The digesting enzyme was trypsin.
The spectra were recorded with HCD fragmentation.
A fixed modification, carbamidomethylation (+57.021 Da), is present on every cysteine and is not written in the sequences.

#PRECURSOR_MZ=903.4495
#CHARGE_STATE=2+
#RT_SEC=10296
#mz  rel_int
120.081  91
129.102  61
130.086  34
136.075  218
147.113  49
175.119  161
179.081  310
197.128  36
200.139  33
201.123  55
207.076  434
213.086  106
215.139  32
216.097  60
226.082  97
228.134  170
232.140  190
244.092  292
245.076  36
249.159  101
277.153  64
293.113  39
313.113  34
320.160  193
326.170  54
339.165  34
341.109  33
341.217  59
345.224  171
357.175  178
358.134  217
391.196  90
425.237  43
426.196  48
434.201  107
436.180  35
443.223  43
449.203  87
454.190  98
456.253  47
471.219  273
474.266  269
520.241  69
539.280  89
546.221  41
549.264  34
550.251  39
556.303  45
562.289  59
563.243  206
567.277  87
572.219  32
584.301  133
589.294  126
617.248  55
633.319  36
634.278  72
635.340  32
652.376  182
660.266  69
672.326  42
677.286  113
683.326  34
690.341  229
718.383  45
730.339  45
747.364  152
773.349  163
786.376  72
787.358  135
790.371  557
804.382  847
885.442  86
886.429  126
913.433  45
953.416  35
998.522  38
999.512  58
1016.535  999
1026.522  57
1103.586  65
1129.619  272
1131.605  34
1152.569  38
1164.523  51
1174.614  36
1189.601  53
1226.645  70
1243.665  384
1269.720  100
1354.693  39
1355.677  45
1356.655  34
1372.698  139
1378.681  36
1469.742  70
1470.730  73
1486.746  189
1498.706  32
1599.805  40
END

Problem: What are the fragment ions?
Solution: 136.075 = immonium Y, 175.119 = y1, 179.081 = a1, 200.139 = internal-IN-CO, 207.076 = b1, 216.097 = internal-NT, 226.082 = internal-NE-H2O, 228.134 = internal-IN, 232.140 = y2, 244.092 = internal-NE, 245.076 = internal-DE, 320.160 = b2, 339.165 = internal-INE-H2O, 341.217 = internal-NLI, 345.224 = y3, 357.175 = internal-INE, 358.134 = internal-NEN, 434.201 = b3, 443.223 = y8-H2O++, 456.253 = y4-H2O, 471.219 = internal-INEN, 474.266 = y4, 546.221 = b4-NH3, 556.303 = y10-H2O++, 563.243 = b4, 589.294 = y5, 660.266 = b5-NH3, 672.326 = y6-H2O, 677.286 = b5, 690.341 = y6, 773.349 = b6-NH3, 786.376 = y7-H2O, 787.358 = y7-NH3, 790.371 = b6, 804.382 = y7, 885.442 = b7-H2O, 886.429 = b7-NH3, 998.522 = y9-H2O, 999.512 = y9-NH3, 1016.535 = y9, 1129.619 = y10, 1226.645 = y11-NH3, 1243.665 = y11, 1354.693 = y12-H2O, 1355.677 = y12-NH3, 1372.698 = y12, 1486.746 = y13

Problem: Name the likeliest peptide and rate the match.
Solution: (+43.01)-YINENLIVNTDELGR, probability 99%

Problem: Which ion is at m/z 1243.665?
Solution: At m/z 1243.665 the ion is y11, which denotes the last 11 residues (NLIVNTDELGR), charge 1+.

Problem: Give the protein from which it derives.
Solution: T-complex protein 1 subunit alpha (TCP1, P17987), residues 131 to 145.

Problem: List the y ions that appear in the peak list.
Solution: y1, y2, y3, y4, y5, y6, y7, y9, y10, y11, y12 and y13.

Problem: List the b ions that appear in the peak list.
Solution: b1, b2, b3, b4, b5 and b6.